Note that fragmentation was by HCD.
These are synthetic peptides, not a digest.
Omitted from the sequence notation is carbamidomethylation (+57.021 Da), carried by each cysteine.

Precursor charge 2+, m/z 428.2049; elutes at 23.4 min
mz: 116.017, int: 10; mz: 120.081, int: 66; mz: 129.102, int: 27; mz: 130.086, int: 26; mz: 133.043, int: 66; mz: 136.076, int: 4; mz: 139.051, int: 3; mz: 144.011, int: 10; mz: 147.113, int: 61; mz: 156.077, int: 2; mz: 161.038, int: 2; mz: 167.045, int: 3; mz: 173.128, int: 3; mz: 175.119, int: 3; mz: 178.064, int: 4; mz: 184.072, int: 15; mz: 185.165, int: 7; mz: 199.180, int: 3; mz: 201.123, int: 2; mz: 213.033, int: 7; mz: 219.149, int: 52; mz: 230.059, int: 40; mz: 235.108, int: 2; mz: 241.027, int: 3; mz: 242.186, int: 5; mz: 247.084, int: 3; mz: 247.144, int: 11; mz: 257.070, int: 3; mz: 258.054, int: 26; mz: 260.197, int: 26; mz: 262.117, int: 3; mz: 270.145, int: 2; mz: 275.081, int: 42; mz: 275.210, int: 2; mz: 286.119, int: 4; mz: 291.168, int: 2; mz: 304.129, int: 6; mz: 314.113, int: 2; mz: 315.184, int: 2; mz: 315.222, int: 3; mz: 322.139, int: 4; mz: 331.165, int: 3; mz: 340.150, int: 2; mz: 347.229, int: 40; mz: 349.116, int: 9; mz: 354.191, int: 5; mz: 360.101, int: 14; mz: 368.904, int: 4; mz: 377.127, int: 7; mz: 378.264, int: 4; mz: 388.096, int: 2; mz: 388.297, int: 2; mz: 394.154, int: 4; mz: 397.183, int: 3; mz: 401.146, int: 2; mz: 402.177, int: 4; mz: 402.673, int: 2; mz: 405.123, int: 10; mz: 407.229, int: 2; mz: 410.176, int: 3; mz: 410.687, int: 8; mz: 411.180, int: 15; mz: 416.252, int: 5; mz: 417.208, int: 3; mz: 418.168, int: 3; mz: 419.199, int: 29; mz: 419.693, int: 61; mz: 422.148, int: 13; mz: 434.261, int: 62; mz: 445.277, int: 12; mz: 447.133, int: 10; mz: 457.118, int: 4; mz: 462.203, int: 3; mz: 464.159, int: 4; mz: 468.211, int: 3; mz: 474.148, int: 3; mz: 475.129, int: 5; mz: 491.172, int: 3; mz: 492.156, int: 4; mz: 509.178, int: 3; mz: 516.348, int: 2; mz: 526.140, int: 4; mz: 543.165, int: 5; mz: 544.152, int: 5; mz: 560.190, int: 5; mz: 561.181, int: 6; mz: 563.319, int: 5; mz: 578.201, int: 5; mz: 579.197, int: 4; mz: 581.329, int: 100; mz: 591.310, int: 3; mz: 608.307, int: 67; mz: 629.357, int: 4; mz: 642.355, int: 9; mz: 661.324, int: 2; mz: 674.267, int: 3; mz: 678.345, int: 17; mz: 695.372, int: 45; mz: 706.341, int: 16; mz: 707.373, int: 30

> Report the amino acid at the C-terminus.
Lysine, written K.

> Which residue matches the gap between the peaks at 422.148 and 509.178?
Observed 87.030, residue mass 87.032, matched to serine (S).

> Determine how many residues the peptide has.
Residue count: 7.

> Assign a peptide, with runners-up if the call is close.
1) CNFSSLK - 99%

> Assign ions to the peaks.
y1 (147.113), y2 (260.197), y3 (347.229), y4 (434.261), y5 (581.329), y5 2+ (291.168), y6 (695.372), b2 (275.081), b3 (422.148), b4 (509.178), y1-H2O (129.102), y1-NH3 (130.086), y2-H2O (242.186), y4-H2O (416.252), y5-H2O (563.319), y6-NH3 (678.345), b2-H2O (257.070), b2-NH3 (258.054), b3-NH3 (405.123), b4-H2O (491.172), b4-NH3 (492.156), b5-H2O (578.201), a1 (133.043), a2 (247.084), a3 (394.154), precursor-H2O 2+ (419.199), precursor-NH3 2+ (419.693), internal-SL-CO (173.128), internal-SL (201.123), internal-FS (235.108), internal-NF (262.117), internal-FSS-H2O (304.129), internal-FSS (322.139), F immonium (120.081)

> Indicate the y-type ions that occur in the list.
y1, y2, y3, y4, y5 and y6.